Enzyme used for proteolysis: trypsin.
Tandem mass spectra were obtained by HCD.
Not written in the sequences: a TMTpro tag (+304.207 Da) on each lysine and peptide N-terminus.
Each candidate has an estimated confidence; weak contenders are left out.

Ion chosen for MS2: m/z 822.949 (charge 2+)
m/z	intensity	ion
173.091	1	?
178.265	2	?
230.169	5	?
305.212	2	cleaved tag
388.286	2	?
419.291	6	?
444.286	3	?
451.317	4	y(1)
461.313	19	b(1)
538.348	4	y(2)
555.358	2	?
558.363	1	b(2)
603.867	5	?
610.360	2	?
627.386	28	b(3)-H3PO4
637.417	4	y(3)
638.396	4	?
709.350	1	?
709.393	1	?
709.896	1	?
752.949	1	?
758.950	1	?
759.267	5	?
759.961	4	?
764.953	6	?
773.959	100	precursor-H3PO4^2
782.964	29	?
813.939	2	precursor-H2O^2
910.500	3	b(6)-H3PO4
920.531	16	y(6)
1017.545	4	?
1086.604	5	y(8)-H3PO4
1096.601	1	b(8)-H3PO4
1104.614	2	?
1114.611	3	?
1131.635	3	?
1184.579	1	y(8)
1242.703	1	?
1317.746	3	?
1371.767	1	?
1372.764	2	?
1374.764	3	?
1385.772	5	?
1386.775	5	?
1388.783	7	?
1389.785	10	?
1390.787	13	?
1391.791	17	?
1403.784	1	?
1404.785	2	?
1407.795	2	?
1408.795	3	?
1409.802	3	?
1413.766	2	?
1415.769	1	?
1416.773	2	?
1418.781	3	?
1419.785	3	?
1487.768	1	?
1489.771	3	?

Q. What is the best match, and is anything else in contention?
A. RPS(ph)PGEVSK (confidence 99%)

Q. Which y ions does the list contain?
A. y1, y2, y3, y6 and y8.

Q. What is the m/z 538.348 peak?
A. m/z 538.348 = y(2); the last 2 residues (SK), charge 1+.

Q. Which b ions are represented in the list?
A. b1 and b2.

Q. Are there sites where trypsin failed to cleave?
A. Zero missed sites.